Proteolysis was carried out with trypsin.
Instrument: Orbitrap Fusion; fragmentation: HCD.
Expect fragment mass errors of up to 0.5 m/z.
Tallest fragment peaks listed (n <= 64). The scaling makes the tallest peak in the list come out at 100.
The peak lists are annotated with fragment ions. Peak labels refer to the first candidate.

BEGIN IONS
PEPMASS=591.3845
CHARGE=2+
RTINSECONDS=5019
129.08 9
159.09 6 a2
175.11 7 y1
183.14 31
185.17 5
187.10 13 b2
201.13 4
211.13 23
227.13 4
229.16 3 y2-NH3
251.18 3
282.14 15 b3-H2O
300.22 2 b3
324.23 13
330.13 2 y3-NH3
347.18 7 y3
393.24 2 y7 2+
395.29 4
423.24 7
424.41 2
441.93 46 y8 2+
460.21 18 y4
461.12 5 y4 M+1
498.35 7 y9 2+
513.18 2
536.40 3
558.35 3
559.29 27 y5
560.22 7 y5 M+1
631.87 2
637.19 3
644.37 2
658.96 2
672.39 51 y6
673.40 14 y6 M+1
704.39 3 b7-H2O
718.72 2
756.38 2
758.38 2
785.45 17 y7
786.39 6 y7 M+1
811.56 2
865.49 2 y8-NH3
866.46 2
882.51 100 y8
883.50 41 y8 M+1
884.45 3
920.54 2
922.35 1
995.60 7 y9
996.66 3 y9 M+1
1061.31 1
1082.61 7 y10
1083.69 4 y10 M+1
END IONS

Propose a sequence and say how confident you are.
1) VSLPILVLTAR [0.99]

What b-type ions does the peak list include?
b2 and b3.

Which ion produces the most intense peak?
The peak at m/z 882.51 is the ion y8, which here means the last 8 residues (PILVLTAR), charge 1+.

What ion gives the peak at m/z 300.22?
mz=300.22; ion=b3; description=the first 3 residues (VSL), charge 1+